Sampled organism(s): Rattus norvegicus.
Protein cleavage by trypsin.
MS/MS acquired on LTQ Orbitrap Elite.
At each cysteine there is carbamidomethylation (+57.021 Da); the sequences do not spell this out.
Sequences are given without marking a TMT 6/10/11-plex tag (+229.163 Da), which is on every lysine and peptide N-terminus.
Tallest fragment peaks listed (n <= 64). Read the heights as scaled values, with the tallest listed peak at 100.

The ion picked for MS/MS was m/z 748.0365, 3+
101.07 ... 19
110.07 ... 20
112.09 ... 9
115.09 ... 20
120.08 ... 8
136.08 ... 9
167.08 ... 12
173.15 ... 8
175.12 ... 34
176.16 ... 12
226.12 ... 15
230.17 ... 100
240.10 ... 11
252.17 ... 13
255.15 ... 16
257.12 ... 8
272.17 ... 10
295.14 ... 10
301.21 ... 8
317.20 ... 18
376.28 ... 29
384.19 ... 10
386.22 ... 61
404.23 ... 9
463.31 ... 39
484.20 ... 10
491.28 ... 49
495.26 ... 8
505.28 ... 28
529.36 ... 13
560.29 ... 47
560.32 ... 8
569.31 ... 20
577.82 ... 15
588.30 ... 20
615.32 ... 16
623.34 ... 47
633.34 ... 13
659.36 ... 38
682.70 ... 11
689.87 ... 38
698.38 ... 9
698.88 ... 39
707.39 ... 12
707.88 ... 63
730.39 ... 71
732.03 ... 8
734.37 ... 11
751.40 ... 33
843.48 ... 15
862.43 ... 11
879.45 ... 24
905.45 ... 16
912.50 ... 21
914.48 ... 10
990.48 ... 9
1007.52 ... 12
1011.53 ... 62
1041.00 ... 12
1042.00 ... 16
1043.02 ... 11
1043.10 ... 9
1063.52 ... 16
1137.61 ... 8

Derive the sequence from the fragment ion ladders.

Precursor record: m/z 748.0365 | charge 3+ | neutral mass 2241.088 Da.

The y ions, taken from the C-terminus, build up from water plus a proton (19.018):
y1 376.28: +357.26 = K(+229.16)
y2 463.31: +87.03 = S
y3 623.34: +160.03 = C(+57.02)
y4 751.40: +128.06 = Q
y5 879.45: +128.05 = Q
y6 1007.52: +128.07 = Q
The whole peptide (MH+) lies 1234.57 above the last y ion, matching an unread stretch

Reading from the N-terminal end, the b series starts at a proton (1.007):
b1 317.20: +316.19 = S with the terminal +229.16
b3 560.29: +243.09 = a gap consistent with D + Q, or E + N, or G + W
b4 659.36: +99.07 = V
b5 730.39: +71.03 = A
b6 843.48: +113.09 = L/I

b 843.48 plus y 1007.52 differs from the neutral mass plus two protons by 392.10 = an unread stretch

Reading, N- to C-terminus: S{243.09}VAL{392.10}QQQCSK (unresolved stretches are given as masses). Leu and Ile weigh the same, so both are written L.

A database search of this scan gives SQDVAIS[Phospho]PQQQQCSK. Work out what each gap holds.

243.09 Da is QD, whose residues add up to 243.086.
392.10 Da is S[Phospho]PQ, whose residues add up to 392.110.
Its calculated mass is 2241.087 Da, and the precursor gives 2241.088.

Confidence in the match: 99%
Peak labels:
376.28 → y1
463.31 → y2
623.34 → y3
751.40 → y4
879.45 → y5
1007.52 → y6
317.20 → b1
560.29 → b3
659.36 → b4
730.39 → b5
843.48 → b6
734.37 → y4-17
862.43 → y5-17
990.48 → y6-17
495.26 → y6-18^2+
912.50 → b7-98
1137.61 → b9-98
101.07 → Imm-Q
230.17 → intact tag